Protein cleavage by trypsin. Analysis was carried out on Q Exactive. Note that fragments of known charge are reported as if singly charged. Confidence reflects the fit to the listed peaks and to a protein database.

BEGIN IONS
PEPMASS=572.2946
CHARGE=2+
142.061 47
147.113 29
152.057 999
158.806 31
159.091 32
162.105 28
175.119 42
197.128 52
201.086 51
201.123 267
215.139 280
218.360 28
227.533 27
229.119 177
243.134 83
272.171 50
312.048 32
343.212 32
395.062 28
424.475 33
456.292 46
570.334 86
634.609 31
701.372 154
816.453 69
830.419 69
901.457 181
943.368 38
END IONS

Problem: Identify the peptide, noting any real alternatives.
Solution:
#1 ELAEMNLAPR (almost certain)

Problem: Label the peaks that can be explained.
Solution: [(175.119, "y1"), (272.171, "y2"), (343.212, "y3"), (456.292, "y4"), (570.334, "y5"), (701.372, "y6"), (830.419, "y7"), (901.457, "y8"), (243.134, "b2"), (215.139, "a2")]

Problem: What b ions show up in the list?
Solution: b2.